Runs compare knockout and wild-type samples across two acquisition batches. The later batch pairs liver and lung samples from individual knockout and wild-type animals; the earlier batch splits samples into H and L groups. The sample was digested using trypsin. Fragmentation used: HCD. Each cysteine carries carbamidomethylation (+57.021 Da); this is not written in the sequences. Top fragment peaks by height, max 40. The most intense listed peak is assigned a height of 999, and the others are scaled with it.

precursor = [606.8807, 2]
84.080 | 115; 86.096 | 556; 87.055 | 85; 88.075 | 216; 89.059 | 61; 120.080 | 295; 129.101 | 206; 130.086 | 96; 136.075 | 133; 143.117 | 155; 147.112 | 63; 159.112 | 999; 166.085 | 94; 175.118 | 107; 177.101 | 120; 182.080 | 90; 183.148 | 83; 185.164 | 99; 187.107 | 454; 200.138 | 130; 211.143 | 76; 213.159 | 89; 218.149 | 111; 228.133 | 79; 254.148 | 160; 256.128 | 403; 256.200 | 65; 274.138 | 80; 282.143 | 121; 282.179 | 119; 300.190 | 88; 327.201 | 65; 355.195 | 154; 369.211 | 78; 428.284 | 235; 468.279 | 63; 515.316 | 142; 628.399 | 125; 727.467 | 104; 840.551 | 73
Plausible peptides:
1) SVSVLVLSPLAK [confident]
Mods: none | Bond coverage: 9 of 11 | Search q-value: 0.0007 | Measured neutral mass: 1211.747 Da
Fragment annotation:
* 84.080 = imm(K-17)
* 86.096 = imm(L/I)
* 129.101 = y1-18
* 130.086 = y1-17
* 147.112 = y1
* 159.112 = a2
* 183.148 = internal-PL-28
* 185.164 = internal-VL-28
* 187.107 = b2
* 200.138 = y2-18
* 211.143 = internal-PL
* 213.159 = internal-VL
* 218.149 = y2
* 256.128 = b3-18
* 274.138 = b3
* 282.179 = internal-PLA
* 300.190 = internal-SVL
* 355.195 = b4-18
* 369.211 = internal-SPLA
* 428.284 = y4
* 468.279 = b5-18
* 515.316 = y5
* 628.399 = y6
* 727.467 = y7
* 840.551 = y8